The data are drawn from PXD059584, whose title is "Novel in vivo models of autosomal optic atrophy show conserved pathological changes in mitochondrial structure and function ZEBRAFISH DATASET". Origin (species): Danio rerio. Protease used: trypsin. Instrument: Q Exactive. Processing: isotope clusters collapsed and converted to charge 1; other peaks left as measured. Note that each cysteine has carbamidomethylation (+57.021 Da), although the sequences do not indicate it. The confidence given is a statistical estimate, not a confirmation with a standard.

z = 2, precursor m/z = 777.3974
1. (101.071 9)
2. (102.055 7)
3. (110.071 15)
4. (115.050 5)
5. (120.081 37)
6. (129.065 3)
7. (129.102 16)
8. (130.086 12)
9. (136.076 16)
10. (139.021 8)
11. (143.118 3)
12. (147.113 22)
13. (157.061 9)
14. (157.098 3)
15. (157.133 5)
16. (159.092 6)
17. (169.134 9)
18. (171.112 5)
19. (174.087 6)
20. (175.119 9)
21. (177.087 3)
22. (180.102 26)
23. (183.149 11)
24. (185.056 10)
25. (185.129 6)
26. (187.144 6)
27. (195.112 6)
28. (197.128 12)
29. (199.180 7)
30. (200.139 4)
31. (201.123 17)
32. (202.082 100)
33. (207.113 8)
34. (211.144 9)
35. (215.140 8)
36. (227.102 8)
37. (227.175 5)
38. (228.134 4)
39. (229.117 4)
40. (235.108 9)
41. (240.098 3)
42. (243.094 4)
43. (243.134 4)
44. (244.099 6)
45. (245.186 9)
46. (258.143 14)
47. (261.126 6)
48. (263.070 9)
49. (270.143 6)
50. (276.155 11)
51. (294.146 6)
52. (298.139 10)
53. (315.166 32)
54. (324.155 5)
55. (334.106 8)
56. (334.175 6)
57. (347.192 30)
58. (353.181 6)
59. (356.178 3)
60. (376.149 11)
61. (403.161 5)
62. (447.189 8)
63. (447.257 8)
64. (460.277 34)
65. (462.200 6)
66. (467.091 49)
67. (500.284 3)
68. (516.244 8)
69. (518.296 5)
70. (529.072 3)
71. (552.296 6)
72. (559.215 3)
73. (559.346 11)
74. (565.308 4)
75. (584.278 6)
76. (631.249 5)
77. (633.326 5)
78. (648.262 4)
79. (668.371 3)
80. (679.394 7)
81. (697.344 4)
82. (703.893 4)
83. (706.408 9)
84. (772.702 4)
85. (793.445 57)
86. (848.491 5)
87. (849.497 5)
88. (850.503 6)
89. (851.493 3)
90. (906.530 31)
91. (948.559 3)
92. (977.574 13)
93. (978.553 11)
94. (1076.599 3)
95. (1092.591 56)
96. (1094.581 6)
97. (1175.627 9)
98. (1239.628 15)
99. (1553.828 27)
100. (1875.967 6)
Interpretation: SNLM[Oxidation]DAISFVLAEK, probability 99%
Elemental formula: C68H112N16O23S; Calculated mass: 1552.7807 Da; Precursor mass error: -0.3 ppm; Order not shown by the fragments: S1-N2
Fragment ions: 147.113 -> y1 +K, 276.155 -> y2 +E, 347.192 -> y3 +A, 460.277 -> y4 +L, 559.346 -> y5 +V, 706.408 -> y6 +F, 793.445 -> y7 +S, 906.530 -> y8 +I, 977.574 -> y9 +A, 1092.591 -> y10 +D, 1239.628 -> y11 +M[Oxidation], 202.082 -> b2 +SN, 315.166 -> b3 +L, 462.200 -> b4 +M[Oxidation], 648.262 -> b6 +DA, 129.102 -> y1-H2O, 130.086 -> y1-NH3, 258.143 -> y2-H2O, 1175.627 -> y11-CH4SO, 185.056 -> b2-NH3, 298.139 -> b3-NH3, 559.215 -> b5-H2O, 174.087 -> a2, 157.133 -> internal AI-CO, 185.129 -> internal AI, 200.139 -> internal NL-CO, 201.123 -> internal IS, 207.113 -> internal SF-CO, 228.134 -> internal NL, 235.108 -> internal SF, 261.126 -> internal LM[Oxidation], 263.070 -> internal M[Oxidation]D, 334.106 -> internal M[Oxidation]DA, 334.175 -> internal SFV, 447.189 -> internal LM[Oxidation]DA, 447.257 -> internal ISFV, 102.055 -> imm E, 120.081 -> imm F